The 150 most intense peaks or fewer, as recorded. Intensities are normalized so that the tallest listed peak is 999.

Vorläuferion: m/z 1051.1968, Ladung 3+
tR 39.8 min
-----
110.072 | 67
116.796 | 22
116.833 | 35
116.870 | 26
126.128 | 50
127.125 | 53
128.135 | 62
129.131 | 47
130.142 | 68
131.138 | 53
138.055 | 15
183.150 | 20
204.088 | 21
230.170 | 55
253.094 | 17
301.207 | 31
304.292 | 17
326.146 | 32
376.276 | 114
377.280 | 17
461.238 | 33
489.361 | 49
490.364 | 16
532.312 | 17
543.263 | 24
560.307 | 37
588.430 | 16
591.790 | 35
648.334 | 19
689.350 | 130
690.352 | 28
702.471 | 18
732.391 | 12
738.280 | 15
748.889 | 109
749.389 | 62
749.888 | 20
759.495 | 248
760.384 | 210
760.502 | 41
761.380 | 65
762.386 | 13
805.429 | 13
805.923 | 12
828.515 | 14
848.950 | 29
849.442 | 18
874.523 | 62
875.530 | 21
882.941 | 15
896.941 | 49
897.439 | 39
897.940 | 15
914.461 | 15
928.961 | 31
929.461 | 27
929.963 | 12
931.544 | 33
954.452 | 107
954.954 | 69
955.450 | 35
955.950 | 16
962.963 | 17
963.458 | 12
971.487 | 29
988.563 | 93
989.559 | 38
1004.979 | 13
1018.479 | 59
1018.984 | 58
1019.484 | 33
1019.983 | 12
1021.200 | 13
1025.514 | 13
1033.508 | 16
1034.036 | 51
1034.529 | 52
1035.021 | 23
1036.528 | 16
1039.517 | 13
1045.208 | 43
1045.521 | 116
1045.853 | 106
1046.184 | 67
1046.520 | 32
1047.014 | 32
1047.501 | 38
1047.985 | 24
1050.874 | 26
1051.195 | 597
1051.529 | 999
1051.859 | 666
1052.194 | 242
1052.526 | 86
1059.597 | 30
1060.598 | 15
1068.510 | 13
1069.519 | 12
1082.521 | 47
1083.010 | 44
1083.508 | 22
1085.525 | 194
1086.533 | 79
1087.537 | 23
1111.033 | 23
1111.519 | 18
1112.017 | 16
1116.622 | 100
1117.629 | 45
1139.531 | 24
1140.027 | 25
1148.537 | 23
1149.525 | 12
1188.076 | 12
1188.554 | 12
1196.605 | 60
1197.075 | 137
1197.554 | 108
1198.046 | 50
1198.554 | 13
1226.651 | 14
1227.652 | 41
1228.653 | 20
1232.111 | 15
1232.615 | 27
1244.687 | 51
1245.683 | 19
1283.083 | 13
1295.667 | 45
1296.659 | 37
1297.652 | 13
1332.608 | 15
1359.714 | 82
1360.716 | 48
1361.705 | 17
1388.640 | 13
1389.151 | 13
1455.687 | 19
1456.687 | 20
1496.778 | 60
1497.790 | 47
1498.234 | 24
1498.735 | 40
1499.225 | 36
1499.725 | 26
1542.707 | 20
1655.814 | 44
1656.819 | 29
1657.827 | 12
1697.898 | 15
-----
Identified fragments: 376.28: y(1) +K(tmt), 489.36: y(2) +L, 588.43: y(3) +V, 702.47: y(4) +N, 759.50: y(5) +G, 874.52: y(6) +N(deam), 931.54: y(7) +G, 988.56: y(8) +G, 1059.60: y(9) +A, 1116.62: y(10) +G, 1244.69: y(11) +Q, 1359.71: y(12) +D, 1496.78: y(13) +H, 748.89: y(13)++, 805.43: y(14)++ +L, 848.95: y(15)++ +S, 928.96: y(16)++ +C(cam), 1034.04: y(18)++ +PI, 1196.61: y(22)++, 1232.11: y(23)++ +A, 301.21: b(1) +(tmt)-A, 461.24: b(2) +C(cam), 560.31: b(3) +V, 689.35: b(4) +E, 760.38: b(5) +A, 914.46: b(7) +PG, 971.49: b(8) +G, 1085.53: b(9) +N, 1295.67: b(11) +PI, 1455.69: b(12) +C(cam), 1542.71: b(13) +S, 1655.81: b(14) +L, 896.94: b(15)++ +H, 954.45: b(16)++ +D, 1018.48: b(17)++ +Q, 1082.52: b(19)++ +GA, 1111.03: b(20)++ +G, 1139.53: b(21)++ +G, 1388.64: b(26)++, 1227.65: y(11)-NH3, 1025.51: y(18)-NH3++, 1188.08: y(22)-NH3++, 1068.51: b(9)-NH3, 532.31: a(3), 732.39: a(5), 1045.52: parent-NH3+++, 1051.20: parent+++, 253.09: int. HD, 326.15: int. PGGN, 110.07: imm. H, 230.17: tag ion, 126.13: tag reporter, 127.13: tag reporter, 128.14: tag reporter, 129.13: tag reporter, 130.14: tag reporter, 131.14: tag reporter, 377.28: y(1) M+1, 490.36: y(2) M+1, 690.35: b(4) M+1, 749.39: y(13)++ M+1, 749.89: y(13)++ M+2, 760.50: y(5) M+1, 875.53: y(6) M+1, 897.44: b(15)++ M+1, 897.94: b(15)++ M+2, 929.46: y(16)++ M+1, 929.96: y(16)++ M+2, 954.95: b(16)++ M+1, 955.45: b(16)++ M+2, 955.95: b(16)++ M+3, 989.56: y(8) M+1, 1018.98: b(17)++ M+1, 1019.48: b(17)++ M+2, 1019.98: b(17)++ M+3, 1034.53: y(18)++ M+1, 1045.85: parent-NH3+++ M+1, 1046.18: parent-NH3+++ M+2, 1046.52: parent-NH3+++ M+3, 1051.53: parent+++ M+1, 1051.86: parent+++ M+2, 1052.19: parent+++ M+3, 1060.60: y(9) M+1, 1069.52: b(9)-NH3 M+1, 1086.53: b(9) M+1, 1087.54: b(9) M+2, 1117.63: y(10) M+1, 1140.03: b(21)++ M+1, 1228.65: y(11)-NH3 M+1, 1232.62: y(23)++ M+1, 1245.68: y(11) M+1, 1296.66: b(11) M+1, 1297.65: b(11) M+2, 1360.72: y(12) M+1, 1389.15: b(26)++ M+1, 1456.69: b(12) M+1, 1497.79: y(13) M+1, 1656.82: b(14) M+1, 1657.83: b(14) M+2
First choice: (tmt)-AC(cam)VEAPGGNPIC(cam)SLHDQGAGGN(deam)GNVLK(tmt)
Probability correct: 99%
Bond coverage: 24 of 26; Measured neutral mass: 3150.569 Da; Stretches of unproven order: P6-G7, P10-I11

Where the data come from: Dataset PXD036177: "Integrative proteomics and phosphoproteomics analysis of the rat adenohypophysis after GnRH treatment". This one is from Rattus norvegicus. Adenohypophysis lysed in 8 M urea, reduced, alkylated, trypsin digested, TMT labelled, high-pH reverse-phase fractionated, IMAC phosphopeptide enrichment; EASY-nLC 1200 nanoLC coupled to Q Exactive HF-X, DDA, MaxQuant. Digestion protease: trypsin. Precursor fragmentation: HCD.